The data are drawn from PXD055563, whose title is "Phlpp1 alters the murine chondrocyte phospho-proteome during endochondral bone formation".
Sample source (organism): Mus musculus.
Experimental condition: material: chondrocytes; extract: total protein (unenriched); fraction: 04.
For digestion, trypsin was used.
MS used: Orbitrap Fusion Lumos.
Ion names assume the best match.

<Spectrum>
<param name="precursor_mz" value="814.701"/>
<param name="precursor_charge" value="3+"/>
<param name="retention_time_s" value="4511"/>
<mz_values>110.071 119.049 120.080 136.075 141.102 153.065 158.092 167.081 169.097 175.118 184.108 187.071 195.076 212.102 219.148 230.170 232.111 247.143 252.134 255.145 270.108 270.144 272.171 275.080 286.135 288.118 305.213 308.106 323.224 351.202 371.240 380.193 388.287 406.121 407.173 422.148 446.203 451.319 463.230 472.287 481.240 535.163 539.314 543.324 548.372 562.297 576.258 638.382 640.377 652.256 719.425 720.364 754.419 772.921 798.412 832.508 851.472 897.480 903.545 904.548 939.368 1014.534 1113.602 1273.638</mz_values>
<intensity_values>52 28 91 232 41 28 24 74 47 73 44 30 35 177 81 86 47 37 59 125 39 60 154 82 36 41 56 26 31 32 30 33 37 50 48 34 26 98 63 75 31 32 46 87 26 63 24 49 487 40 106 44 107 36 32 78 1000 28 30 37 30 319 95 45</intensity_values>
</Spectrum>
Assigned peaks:
mz,ion
175.12,y(1) +R
272.17,y(2) +P
371.24,y(3) +V
472.29,y(4) +T
543.32,y(5) +A
640.38,y(6) +P
754.42,y(7) +N
851.47,y(8) +P
1014.53,y(9) +Y
1113.60,y(10) +V
1273.64,y(11) +C[+57.0215]
247.14,b(2) +VF
407.17,b(3) +C[+57.0215]
652.26,b(5) +NM
939.37,b(8) +ETG
158.09,y(1)-NH3
255.15,y(2)-NH3
219.15,a(2)
141.10,int(PA-CO)
169.10,int(PA)
184.11,int(PN-CO)
187.07,int(GE)
212.10,int(PN)
252.13,int(PAT-H2O)
270.11,int(ETG-H2O)
270.14,int(PAT)
275.08,int(C[+57.0215]N)
288.12,int(ETG)
308.11,int(FC[+57.0215])
380.19,int(PNPA)
406.12,int(C[+57.0215]NM)
422.15,int(FC[+57.0215]N)
481.24,int(PNPAT)
535.16,int(C[+57.0215]NME)
120.08,Imm-F
136.08,Imm-Y
Candidates:
1. VFC[+57.0215]NMETGETC[+57.0215]VYPNPATVPR, high
PTMs: carbamidomethylation on C3 and carbamidomethylation on C11
Elemental formula: C104H160N28O34S3
Calculated monoisotopic mass: 2441.0814 Da
Bond coverage: 15 of 20
Species: Mus musculus
Precursor neutral mass: 2441.081 Da
Stretches of unproven order: V1-F2, N4-M5, E6-G8, E9-T10